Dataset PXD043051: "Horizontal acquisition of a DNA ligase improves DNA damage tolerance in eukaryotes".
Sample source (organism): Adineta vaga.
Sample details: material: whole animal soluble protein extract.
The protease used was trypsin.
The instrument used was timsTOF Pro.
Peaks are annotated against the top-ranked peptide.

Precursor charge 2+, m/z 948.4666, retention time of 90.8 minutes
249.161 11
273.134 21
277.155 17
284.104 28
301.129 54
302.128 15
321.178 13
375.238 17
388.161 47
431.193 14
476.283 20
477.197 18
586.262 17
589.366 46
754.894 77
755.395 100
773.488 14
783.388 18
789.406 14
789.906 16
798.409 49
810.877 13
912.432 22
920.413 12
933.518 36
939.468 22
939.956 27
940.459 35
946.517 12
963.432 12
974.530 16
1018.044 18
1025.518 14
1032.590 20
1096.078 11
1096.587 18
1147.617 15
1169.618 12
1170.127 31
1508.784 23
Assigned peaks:
* 375.24 = y3 +SIR
* 476.28 = y4 +T
* 589.37 = y5 +L
* 773.49 = y7 +AI
* 933.52 = y8 +C(cam)
* 1032.59 = y9 +V
* 1147.62 = y10 +D
* 1508.78 = y13 +PTY
* 754.89 = y13^2
* 798.41 = y14^2 +S
* 301.13 = b2 +NW
* 388.16 = b3 +S
* 586.26 = b5 +PT
* 789.41 = y14-H2O^2
* 284.10 = b2-NH3
* 273.13 = a2
* 939.47 = precursor-H2O^2
* 939.96 = precursor-NH3^2
* 477.20 = internal PTYD
* 755.40 = y13^2 isotope
* 789.91 = y14-H2O^2 isotope
* 940.46 = precursor-NH3^2 isotope
First choice: NWSPTYDVC(cam)AILTSIR
Conf.: very strong, 99%
Chemical formula: C84H130N22O26S | Calculated monoisotopic mass: 1894.9247 Da | Mass error: -3.2 ppm | Matched intensity: 72% | Cleavages seen: 10 of 15 | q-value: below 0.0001 | Residues the ladder does not order: N1-W2, P4-T5, A10-I11, S14-R16